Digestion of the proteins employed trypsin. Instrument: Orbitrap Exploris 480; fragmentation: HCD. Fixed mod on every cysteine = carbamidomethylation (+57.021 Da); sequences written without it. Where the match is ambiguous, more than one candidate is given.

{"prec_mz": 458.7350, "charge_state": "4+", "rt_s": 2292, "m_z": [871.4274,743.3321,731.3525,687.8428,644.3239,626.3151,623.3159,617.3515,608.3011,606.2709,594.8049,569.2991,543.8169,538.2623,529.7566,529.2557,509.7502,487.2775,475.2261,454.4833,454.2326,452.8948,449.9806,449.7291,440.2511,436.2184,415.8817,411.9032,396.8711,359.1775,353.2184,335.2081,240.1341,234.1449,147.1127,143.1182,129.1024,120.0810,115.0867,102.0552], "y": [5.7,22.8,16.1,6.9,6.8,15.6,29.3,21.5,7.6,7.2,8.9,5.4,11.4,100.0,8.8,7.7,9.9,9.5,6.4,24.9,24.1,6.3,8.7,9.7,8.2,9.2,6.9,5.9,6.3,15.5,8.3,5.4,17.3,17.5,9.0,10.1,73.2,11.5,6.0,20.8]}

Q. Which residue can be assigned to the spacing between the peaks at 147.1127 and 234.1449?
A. Gap of 87.0322 observed, consistent with residue mass 87.0320 for serine (S).

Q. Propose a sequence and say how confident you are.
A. EKLSEGLGFKHDQESK
Conf.: 99%
Runners-up: none close

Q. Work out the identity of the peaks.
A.
102.0552,a1
120.0810,imm F
129.1024,y1-H2O
147.1127,y1
234.1449,y2
240.1341,b2-H2O
353.2184,b3-H2O
359.1775,y9^3
396.8711,y10^3
415.8817,y11^3
436.2184,y7^2
440.2511,b4-H2O
454.2326,prec-H2O^4
454.4833,prec-NH3^4
509.7502,y8^2
529.2557,y9-H2O^2
529.7566,y9-H2O^2 isotope
538.2623,y9^2
569.2991,b5-H2O
594.8049,y10^2
606.2709,y5
623.3159,y11^2
626.3151,b6-H2O
644.3239,b6
687.8428,y12^2
731.3525,y13^2
743.3321,y6
871.4274,y7